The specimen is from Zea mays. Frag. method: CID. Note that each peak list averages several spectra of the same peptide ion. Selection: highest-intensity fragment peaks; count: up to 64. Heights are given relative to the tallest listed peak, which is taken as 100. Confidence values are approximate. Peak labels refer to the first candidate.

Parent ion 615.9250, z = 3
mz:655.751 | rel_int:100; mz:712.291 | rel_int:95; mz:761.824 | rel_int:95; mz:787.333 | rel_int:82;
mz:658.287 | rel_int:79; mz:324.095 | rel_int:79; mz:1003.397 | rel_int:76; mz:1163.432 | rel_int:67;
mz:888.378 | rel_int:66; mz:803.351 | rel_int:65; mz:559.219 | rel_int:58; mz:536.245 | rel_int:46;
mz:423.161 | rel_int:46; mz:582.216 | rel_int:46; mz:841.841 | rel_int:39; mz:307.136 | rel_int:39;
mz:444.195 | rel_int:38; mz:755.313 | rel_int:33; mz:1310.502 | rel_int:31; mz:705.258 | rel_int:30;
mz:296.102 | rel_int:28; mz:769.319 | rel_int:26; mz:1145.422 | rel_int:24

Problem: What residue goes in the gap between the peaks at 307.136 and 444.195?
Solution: The interval measures 137.059 and matches histidine (H), residue mass 137.059.

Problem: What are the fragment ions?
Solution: 307.136 y_2, 444.195 y_3, 559.219 y_4, 658.287 y_5, 787.333 y_6, 888.378 y_7, 1003.397 y_8, 1163.432 y_9, 582.216 y_9++, 1310.502 y_10, 655.751 y_10++, 712.291 y_11++, 761.824 y_12++, 841.841 y_13++, 324.095 b_2, 423.161 b_3, 536.245 b_4, 769.319 y_6-H2O, 1145.422 y_9-H2O, 296.102 a_2

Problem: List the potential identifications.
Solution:
- YC[Carbamidomethyl]VLFC[Carbamidomethyl]DTEVDHC[Carbamidomethyl]K - confident